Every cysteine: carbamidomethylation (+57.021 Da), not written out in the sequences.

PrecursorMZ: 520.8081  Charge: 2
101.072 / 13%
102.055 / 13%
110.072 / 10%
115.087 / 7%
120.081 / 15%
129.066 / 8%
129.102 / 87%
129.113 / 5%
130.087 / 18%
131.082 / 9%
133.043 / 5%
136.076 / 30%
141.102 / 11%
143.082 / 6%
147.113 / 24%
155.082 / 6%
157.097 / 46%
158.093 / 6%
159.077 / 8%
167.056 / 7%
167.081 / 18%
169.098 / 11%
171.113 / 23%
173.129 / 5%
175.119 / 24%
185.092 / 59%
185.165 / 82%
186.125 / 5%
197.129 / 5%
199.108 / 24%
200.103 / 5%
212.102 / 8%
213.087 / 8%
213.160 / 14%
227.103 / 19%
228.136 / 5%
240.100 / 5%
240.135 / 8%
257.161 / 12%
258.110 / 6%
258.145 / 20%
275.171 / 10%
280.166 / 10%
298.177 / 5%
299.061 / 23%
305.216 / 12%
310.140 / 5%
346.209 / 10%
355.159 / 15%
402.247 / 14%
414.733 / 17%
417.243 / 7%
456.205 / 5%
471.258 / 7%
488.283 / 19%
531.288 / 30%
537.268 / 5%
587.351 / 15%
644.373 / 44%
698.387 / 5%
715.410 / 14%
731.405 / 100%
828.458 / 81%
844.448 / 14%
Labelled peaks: 175.119 y1, 402.247 y3, 531.288 y4, 644.373 y5, 731.405 y6, 828.458 y7, 414.733 y7²⁺, 213.160 b2, 158.093 y1-NH3, 257.161 y2-NH3, 185.165 a2, 280.166 internal-PSI-H2O, 298.177 internal-PSI, 101.072 Q immonium, 102.055 E immonium, 129.113 R immonium
Candidate peptides:
* LVPSIEQVR [99%]
Mods: none
Elemental formula: C46H81N13O14
Theoretical neutral mass: 1039.6026 Da
Backbone bonds with an ion: 6 of 8
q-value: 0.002
Protein match: Glutamate-1-semialdehyde 2,1-aminomutase (hemL, Q0KDN9)

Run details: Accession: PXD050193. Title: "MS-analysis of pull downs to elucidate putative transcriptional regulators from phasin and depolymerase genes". Organism: Cupriavidus necator H16. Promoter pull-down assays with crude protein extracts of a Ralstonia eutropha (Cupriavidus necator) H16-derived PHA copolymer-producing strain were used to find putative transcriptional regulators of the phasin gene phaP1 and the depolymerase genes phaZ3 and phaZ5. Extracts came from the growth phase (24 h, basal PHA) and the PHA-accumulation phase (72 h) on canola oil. Sample details: strain: Re2058/pCB113 (derived from H16); material: promoter pull-down eluate from crude protein extract; medium: mineral salts medium with canola oil and urea; treatment: promoter DNA pull-down. Enzymatic digestion was performed using trypsin. Source instrument: Q Exactive HF. The peak lists were processed by MaxQuant, which moves fragments of known charge to their 1+ m/z.